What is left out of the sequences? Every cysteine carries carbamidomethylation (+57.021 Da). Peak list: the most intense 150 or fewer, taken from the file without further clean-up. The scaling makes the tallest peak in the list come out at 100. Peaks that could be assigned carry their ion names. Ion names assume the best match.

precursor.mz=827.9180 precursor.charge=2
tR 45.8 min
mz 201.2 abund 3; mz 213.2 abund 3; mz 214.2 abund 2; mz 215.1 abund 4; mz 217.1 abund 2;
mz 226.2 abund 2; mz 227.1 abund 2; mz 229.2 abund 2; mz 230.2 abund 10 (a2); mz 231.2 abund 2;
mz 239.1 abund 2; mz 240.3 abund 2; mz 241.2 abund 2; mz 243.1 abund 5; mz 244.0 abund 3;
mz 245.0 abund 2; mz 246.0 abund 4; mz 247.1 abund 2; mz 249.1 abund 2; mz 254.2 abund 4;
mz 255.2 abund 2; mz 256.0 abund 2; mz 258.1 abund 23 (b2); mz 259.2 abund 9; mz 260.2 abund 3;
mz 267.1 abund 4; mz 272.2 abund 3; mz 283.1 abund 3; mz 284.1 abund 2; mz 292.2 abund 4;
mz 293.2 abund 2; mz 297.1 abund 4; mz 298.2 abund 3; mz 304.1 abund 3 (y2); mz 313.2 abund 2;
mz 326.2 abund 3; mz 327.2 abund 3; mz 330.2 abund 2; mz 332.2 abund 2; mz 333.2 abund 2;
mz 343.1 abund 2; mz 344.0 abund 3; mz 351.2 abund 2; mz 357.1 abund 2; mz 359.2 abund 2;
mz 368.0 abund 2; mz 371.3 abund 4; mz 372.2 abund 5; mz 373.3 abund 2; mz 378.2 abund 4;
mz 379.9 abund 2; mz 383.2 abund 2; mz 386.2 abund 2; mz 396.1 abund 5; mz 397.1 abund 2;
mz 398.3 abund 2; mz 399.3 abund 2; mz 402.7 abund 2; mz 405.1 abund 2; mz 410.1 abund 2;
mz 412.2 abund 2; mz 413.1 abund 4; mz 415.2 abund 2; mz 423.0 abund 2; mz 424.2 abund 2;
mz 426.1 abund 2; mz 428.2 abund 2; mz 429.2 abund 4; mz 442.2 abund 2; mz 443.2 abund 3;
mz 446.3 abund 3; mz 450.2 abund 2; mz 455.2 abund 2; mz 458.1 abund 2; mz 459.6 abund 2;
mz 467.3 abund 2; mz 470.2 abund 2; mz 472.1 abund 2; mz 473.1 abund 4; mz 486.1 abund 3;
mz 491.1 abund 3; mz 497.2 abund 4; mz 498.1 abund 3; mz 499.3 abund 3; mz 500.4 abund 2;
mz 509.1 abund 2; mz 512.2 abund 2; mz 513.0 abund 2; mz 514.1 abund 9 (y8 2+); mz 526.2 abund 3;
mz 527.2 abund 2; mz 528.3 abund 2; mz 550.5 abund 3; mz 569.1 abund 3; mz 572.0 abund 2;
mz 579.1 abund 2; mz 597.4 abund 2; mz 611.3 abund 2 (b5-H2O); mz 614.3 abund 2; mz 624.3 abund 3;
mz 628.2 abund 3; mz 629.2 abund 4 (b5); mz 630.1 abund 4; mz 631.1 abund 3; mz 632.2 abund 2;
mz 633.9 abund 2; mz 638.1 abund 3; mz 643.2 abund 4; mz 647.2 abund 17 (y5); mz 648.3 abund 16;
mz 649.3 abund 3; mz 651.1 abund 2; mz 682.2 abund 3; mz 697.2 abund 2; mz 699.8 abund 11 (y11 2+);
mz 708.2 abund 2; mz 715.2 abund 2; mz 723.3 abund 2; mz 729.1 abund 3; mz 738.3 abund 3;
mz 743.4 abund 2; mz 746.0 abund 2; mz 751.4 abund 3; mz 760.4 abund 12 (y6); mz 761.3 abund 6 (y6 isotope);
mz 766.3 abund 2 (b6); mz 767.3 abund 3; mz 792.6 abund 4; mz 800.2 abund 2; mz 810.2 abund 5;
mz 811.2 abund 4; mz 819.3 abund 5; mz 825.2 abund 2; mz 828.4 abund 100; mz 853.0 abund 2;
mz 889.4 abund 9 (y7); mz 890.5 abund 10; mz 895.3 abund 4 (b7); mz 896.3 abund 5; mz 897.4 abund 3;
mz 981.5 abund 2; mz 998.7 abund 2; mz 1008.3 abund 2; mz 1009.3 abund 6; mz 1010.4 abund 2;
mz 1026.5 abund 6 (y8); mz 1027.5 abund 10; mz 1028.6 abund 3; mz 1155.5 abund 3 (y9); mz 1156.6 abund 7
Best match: AWLEEHEIPFVER 99%
Modified residues: none; Chemical formula: C77H111N19O22; Monoisotopic mass: 1653.8151 Da; Cleavages seen: 7 of 12; From protein: Global transcriptional regulator Spx (spx, O31602); Location: 18-30; Protein's organism: Bacillus subtilis; Order not shown by the fragments: A1-W2, L3-E4, P9-V11, E12-R13

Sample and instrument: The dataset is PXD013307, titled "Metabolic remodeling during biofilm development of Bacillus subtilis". The biological material was derived from Bacillus subtilis subsp. subtilis NCIB 3610 = ATCC 6051 = DSM 10. Recorded for this sample: strain: NCIB 3610; material: pellicle biofilm cells; time: 28 h. The protein sample was treated with trypsin for digestion. The fragmentation method was HCD. Fragment m/z values are accurate only to about 0.5.